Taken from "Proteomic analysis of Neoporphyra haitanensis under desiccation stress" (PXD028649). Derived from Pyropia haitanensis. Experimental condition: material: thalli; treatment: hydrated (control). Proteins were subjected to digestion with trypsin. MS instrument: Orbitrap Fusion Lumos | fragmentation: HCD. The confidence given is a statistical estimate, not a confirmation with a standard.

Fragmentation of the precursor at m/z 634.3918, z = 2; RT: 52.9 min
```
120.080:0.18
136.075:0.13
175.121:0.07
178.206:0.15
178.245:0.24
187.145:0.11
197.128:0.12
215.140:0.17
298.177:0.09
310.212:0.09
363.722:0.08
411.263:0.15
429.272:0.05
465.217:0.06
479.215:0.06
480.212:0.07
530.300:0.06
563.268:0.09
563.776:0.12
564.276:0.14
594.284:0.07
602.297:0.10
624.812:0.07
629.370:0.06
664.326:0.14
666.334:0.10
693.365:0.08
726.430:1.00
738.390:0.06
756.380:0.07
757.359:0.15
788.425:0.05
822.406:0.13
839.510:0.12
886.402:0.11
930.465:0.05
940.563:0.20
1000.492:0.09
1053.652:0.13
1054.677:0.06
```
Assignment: ITLTLPVLNAGR (confidence 0.99)
Mods: none | Formula: C57H102N16O16 | Calculated monoisotopic mass: 1266.7660 Da | Mass error: +2.4 ppm | Bond coverage: 7 of 11 | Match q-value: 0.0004 | Precursor neutral mass: 1266.769 Da
Matched peaks:
- 175.121: y1
- 530.300: y5
- 629.370: y6
- 726.430: y7
- 363.722: y7^2
- 839.510: y8
- 940.563: y9
- 1053.652: y10
- 215.140: b2
- 429.272: b4
- 197.128: b2-18
- 310.212: b3-18
- 411.263: b4-18
- 187.145: a2